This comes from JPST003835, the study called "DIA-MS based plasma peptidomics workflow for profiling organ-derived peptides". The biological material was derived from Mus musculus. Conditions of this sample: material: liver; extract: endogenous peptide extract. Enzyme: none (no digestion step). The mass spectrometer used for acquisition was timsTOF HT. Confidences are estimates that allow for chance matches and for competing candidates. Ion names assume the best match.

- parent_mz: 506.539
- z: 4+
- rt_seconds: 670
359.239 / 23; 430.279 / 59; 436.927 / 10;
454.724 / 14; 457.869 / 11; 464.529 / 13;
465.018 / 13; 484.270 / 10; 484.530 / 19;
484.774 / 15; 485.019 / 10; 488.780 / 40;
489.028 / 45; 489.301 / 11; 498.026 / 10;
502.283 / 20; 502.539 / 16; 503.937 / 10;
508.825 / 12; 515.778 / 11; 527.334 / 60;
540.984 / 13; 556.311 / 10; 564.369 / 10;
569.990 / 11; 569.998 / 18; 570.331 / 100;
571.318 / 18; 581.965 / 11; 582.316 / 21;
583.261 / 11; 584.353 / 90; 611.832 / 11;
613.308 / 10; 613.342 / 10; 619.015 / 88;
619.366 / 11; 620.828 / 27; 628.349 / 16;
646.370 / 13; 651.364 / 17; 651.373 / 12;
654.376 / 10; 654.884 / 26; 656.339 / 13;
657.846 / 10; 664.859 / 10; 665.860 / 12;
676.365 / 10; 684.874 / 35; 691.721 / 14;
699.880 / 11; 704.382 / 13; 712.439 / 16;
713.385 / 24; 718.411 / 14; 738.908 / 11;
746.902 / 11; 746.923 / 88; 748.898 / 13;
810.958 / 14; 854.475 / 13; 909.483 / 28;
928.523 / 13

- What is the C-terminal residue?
  Arginine, written R.

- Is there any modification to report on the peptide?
  No, none.

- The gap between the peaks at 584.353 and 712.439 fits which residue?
  The peaks are 128.086 apart, matching lysine (K) with residue mass 128.095.

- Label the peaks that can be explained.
  y3 359.239, y4 430.279, y5 527.334, y6 584.353, y7 712.439, y13^2 654.376, y14^2 718.411, y15^2 746.923, y16^2 810.958, y16^3 540.984, y17^2 854.475, y17^3 569.990, y18^3 619.015, y19^3 651.364, b13^2 656.339, b15^2 748.898, precursor-NH3^4 502.283, precursor-NH3^4+i 502.539

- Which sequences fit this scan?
  1. APFSKGQPRGGVEKGPAALR [0.99]

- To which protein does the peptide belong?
  Arginase-1 (Arg1, Q61176), residues 13 to 32.

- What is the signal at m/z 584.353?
  m/z 584.353 is due to y6, that is, the last 6 residues (GPAALR), charge 1+.